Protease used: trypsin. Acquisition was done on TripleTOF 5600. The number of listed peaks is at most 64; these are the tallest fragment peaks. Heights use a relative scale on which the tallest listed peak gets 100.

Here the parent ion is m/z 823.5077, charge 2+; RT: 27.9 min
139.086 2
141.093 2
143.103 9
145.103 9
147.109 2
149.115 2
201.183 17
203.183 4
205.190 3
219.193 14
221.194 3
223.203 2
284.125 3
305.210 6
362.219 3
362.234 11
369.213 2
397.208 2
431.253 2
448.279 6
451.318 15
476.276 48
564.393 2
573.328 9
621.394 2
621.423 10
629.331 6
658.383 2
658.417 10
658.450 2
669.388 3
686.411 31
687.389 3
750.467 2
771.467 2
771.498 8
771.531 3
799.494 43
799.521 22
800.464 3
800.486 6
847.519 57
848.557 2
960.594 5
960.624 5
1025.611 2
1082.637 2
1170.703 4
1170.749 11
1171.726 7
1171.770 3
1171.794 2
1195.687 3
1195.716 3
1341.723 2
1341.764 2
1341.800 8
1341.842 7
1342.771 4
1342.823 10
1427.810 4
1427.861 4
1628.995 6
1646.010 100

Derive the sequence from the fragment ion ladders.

Precursor m/z = 823.5077, charge = 2+, neutral mass = 1645.001 Da.

From a start of water plus a proton (19.018), the y ions read from the C-terminal end:
y1 451.318: +432.300 = K(+304.21)
y2 564.393: +113.075 = L/I
y3 621.423: +57.030 = G
y4 750.467: +129.044 = E
y5 847.519: +97.052 = P
y6 960.594: +113.075 = L/I
y8 1170.749: +210.155 = possibly L/I + P
Last y -> MH+ (whole peptide): 475.26 = possibly G + N, after taking off the terminal +304.21

b ladder (N-terminus first), start = proton (1.007):
b1 362.234: +361.227 = G with the terminal +304.21
b2 476.276: +114.042 = N
b3 573.328: +97.052 = P
b4 686.411: +113.083 = L/I
b5 799.494: +113.083 = L/I
b ion 1195.687: +396.193 = an unresolved gap
Whole peptide (MH+, less water) minus the last b ion: 432.31 = K(+304.21)

So the match is (+304.21)-GNPLLPEGLK(+304.21), and its mass works out to 1645.002 Da. The masses do not tell L from I, so that choice is not read from the ladders.

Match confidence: high
Peak identities: 1646.010 (prec) | 847.519 (y(5)) | 476.276 (b(2)) | 799.494 (b(5)) | 686.411 (b(4)) | 451.318 (y(1)) | 1170.749 (y(8)) | 362.234 (b(1)) | 658.417 (a(4)) | 621.423 (y(3)) | 573.328 (b(3)) | 771.498 (a(5)) | 448.279 (a(2)) | 305.210 (intact tag) | 960.594 (y(6)) | 284.125 (int PEG) | 669.388 (b(4)-NH3) | 1195.687 (b(9)) | 397.208 (int LPEG) | 564.393 (y(2)) | 1025.611 (b(7)) | 750.467 (y(4))